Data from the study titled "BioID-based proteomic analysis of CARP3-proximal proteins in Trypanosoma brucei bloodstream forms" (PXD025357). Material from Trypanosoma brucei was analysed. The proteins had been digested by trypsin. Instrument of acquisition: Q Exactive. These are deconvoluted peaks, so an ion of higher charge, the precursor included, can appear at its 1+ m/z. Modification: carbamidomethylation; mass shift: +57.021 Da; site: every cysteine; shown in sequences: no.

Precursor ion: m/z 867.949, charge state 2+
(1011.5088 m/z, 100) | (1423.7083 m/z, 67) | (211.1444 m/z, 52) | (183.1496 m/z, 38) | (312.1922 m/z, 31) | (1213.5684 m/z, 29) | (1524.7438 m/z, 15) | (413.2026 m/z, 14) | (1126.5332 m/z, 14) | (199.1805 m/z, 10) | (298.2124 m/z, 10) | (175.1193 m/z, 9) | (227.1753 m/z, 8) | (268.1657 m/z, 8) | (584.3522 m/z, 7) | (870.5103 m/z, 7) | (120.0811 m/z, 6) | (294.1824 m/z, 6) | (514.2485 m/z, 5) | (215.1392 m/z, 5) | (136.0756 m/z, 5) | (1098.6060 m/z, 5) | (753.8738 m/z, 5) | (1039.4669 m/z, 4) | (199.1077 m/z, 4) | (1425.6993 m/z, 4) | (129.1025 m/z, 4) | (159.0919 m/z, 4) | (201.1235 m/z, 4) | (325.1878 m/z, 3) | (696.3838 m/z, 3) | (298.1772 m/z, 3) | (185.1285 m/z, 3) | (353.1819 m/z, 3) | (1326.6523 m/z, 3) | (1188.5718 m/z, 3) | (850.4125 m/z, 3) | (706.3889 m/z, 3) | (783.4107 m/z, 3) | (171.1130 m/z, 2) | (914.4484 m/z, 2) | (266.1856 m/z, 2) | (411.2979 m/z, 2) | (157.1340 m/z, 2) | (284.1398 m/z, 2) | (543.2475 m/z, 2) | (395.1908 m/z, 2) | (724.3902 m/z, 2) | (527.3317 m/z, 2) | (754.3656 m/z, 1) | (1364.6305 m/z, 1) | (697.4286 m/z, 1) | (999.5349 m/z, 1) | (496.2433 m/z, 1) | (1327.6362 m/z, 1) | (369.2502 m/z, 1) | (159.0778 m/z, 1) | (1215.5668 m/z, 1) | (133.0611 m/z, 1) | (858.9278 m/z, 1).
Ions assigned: 175.1193 is y1, 696.3838 is y6, 783.4107 is y7, 914.4484 is y8, 1011.5088 is y9, 1126.5332 is y10, 1213.5684 is y11, 1326.6523 is y12, 1423.7083 is y13, 1524.7438 is y14, 211.1444 is b2, 312.1922 is b3, 724.3902 is b7, 753.8738 is y14-H2O^2+, 754.3656 is y14-NH3^2+, 294.1824 is b3-H2O, 183.1496 is a2, 171.1130 is int GL, 199.1077 is int TP, 201.1235 is int LS, 215.1392 is int LT, 298.1772 is int PLS, 413.2026 is int PLSD, 120.0811 is immonium F
Peptide matches:
* PLTPLSDPMSGFFGLR (almost certain, 99%)
Chemical formula: C80H123N19O22S
Monoisotopic mass: 1733.8811 Da
Share of listed intensity explained: 77%
Bond coverage: 10 of 15
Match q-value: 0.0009
Taxon: Trypanosoma brucei
Precursor neutral mass: 1733.883 Da
Residues whose order the peaks leave open: P1-L2, G11-L15